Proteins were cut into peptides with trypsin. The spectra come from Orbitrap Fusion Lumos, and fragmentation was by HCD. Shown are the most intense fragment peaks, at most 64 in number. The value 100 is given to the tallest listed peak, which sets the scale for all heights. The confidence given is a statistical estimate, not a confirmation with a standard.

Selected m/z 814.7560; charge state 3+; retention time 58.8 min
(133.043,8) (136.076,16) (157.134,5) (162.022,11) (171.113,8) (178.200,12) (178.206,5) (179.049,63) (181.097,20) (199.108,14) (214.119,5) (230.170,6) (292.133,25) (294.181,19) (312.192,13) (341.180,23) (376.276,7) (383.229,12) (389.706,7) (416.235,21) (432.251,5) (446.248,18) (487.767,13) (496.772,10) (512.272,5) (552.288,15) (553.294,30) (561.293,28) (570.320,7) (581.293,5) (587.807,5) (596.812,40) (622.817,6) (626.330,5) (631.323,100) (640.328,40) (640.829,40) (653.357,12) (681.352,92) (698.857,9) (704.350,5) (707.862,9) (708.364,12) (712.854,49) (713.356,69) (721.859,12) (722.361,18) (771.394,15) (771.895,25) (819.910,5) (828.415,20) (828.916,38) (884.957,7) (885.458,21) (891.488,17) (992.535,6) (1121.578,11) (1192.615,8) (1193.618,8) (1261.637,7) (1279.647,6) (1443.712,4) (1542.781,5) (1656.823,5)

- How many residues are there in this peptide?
  Residue count: 20.

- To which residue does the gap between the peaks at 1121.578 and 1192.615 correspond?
  The interval measures 71.037 and matches alanine (A), residue mass 71.037.

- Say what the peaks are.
  y1 +C(+57.02) 179.049 | y2 +L 292.133 | b2 +(+229.16)-AD 416.235 | b3 +H 553.294 | b4 +Q 681.352 | b4(2+) 341.180 | b5(2+) +P 389.706 | b6 +L 891.488 | b6(2+) 446.248 | b7 +T 992.535 | b7(2+) 496.772 | b8 +E 1121.578 | b8(2+) 561.293 | b9 +A 1192.615 | b9(2+) 596.812 | b10 +S 1279.647 | b10(2+) 640.328 | b11(2+) +Y 721.859 | b12(2+) +V 771.394 | b13(2+) +N 828.415 | b14(2+) +L 884.957 | b7-H2O(2+) 487.767 | b8-H2O(2+) 552.288 | b9-H2O(2+) 587.807 | b10-H2O 1261.637 | b10-H2O(2+) 631.323 | b11-H2O(2+) 712.854 | a4 653.357 | PT-CO internal 171.113 | PT-H2O internal 181.097 | PT internal 199.108 | VN internal 214.119 | PLT-H2O internal 294.181 | PLT internal 312.192 | PTIA internal 383.229 | PLTEA internal 512.272 | imm C(cam) 133.043 | imm Y 136.076 | cleaved tag 230.170 | b10(2+) 13C 640.829 | b11-H2O(2+) 13C 713.356 | b11(2+) 13C 722.361 | b12(2+) 13C 771.895 | b13(2+) 13C 828.916 | b9 13C 1193.618

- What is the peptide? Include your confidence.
  1. (+229.16)-ADHQPLTEASYVNLPTIALC(+57.02) (0.99)

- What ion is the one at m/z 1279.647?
  m/z 1279.647 corresponds to b10, i.e. the first 10 residues (ADHQPLTEAS), charge 1+.

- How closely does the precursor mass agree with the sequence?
  m/z (calc) = 814.7561; error = -0.1 ppm.